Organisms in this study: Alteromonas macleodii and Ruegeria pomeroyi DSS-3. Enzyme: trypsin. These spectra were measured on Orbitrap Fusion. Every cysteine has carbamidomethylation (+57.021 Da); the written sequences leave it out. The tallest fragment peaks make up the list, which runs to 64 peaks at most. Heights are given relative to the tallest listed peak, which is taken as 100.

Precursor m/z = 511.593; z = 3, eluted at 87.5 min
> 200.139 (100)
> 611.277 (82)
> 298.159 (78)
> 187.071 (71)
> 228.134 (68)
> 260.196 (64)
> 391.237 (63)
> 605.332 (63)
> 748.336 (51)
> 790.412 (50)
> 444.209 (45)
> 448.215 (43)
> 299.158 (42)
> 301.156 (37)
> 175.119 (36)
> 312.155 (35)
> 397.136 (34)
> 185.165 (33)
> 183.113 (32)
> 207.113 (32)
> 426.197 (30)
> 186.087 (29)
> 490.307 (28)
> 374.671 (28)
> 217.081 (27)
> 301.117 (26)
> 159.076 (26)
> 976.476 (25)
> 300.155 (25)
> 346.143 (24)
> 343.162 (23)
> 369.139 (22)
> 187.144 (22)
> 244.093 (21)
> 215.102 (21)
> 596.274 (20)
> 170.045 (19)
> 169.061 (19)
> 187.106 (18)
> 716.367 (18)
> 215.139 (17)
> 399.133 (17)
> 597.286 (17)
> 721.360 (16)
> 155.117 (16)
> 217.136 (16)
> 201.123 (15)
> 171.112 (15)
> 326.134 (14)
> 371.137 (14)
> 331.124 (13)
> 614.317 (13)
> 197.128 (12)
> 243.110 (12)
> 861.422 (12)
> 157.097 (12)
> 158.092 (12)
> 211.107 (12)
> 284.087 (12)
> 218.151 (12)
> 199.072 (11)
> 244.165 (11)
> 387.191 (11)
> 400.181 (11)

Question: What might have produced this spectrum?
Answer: NLDTLGEGQDVMLK
How sure: 99%

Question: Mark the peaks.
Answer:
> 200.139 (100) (a2)
> 611.277 (82) (unknown)
> 298.159 (78) (unknown)
> 187.071 (71) (unknown)
> 228.134 (68) (b2)
> 260.196 (64) (y2)
> 391.237 (63) (y3)
> 605.332 (63) (y5)
> 748.336 (51) (unknown)
> 790.412 (50) (y7)
> 444.209 (45) (b4)
> 448.215 (43) (unknown)
> 299.158 (42) (unknown)
> 301.156 (37) (unknown)
> 175.119 (36) (unknown)
> 312.155 (35) (unknown)
> 397.136 (34) (unknown)
> 185.165 (33) (unknown)
> 183.113 (32) (unknown)
> 207.113 (32) (unknown)
> 426.197 (30) (b4-H2O)
> 186.087 (29) (unknown)
> 490.307 (28) (y4)
> 374.671 (28) (unknown)
> 217.081 (27) (unknown)
> 301.117 (26) (unknown)
> 159.076 (26) (unknown)
> 976.476 (25) (y9)
> 300.155 (25) (internal-LGE)
> 346.143 (24) (internal-DVM)
> 343.162 (23) (b3)
> 369.139 (22) (unknown)
> 187.144 (22) (unknown)
> 244.093 (21) (internal-GEG)
> 215.102 (21) (unknown)
> 596.274 (20) (unknown)
> 170.045 (19) (unknown)
> 169.061 (19) (unknown)
> 187.106 (18) (unknown)
> 716.367 (18) (y6-NH3)
> 215.139 (17) (unknown)
> 399.133 (17) (unknown)
> 597.286 (17) (b6-NH3)
> 721.360 (16) (unknown)
> 155.117 (16) (unknown)
> 217.136 (16) (unknown)
> 201.123 (15) (unknown)
> 171.112 (15) (unknown)
> 326.134 (14) (b3-NH3)
> 371.137 (14) (unknown)
> 331.124 (13) (unknown)
> 614.317 (13) (b6)
> 197.128 (12) (unknown)
> 243.110 (12) (unknown)
> 861.422 (12) (unknown)
> 157.097 (12) (unknown)
> 158.092 (12) (unknown)
> 211.107 (12) (b2-NH3)
> 284.087 (12) (unknown)
> 218.151 (12) (unknown)
> 199.072 (11) (unknown)
> 244.165 (11) (unknown)
> 387.191 (11) (unknown)
> 400.181 (11) (internal-GQDV)

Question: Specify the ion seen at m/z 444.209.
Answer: At m/z 444.209: b4, corresponding to the first 4 residues (NLDT), charge 1+.

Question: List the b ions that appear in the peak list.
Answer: b2, b3, b4 and b6.

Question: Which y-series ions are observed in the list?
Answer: y2, y3, y4, y5, y7 and y9.

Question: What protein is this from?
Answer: fructose-bisphosphate aldolase (fda, Q5LS70, Ruegeria pomeroyi), residues 199 to 212.